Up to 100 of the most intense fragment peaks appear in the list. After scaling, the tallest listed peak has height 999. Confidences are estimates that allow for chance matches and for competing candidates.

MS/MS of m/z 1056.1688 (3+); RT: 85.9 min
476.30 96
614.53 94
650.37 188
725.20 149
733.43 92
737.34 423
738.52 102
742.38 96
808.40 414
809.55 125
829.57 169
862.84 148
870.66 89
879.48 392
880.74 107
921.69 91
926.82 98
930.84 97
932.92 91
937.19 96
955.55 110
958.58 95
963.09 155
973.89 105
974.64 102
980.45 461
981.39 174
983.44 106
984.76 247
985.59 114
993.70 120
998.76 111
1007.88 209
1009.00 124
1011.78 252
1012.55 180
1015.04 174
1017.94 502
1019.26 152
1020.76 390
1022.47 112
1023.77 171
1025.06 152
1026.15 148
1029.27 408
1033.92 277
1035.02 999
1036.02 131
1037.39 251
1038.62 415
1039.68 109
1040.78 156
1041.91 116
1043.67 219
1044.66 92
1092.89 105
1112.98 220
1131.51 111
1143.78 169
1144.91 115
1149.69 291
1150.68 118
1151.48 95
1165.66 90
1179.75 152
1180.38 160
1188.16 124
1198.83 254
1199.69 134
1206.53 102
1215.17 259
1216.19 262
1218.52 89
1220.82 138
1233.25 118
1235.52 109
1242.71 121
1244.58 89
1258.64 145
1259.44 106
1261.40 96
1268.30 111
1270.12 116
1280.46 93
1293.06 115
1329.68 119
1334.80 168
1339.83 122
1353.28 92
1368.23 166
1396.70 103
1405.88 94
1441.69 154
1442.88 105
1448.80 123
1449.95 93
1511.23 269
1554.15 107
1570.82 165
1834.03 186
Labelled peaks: 476.30 is y4 | 650.37 is y6 | 737.34 is y7 | 808.40 is y8 | 879.48 is y9 | 980.45 is y10 | 1441.69 is y14 | 1570.82 is y15 | 1017.94 is y27^3 | 614.53 is b5 | 1149.69 is b9 | 1448.80 is b12 | 725.20 is b12^2 | 984.76 is b16^2 | 1179.75 is b20^2 | 1215.17 is b21^2 | 1258.64 is b22^2 | 738.52 is y7 isotope | 809.55 is y8 isotope | 981.39 is y10 isotope | 1150.68 is b9 isotope | 1442.88 is y14 isotope | 1449.95 is b12 isotope
Possible peptides:
  DIKEKLC(+57.02)YVALDFENEM(+15.99)ATAASSSSLEK via the M+1 peak	strong
Calculated monoisotopic mass: 3164.4893 Da; Order not fixed by the main ion series: I2-K5, L6-V9, A10-D12, N15-E16, M17-A18, S25-K28

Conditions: Sampled organism(s): Mus musculus. Protein digestion was performed with trypsin. How were the spectra acquired? On LTQ Orbitrap Elite, using CID. Fragment tolerance: 0.5 m/z.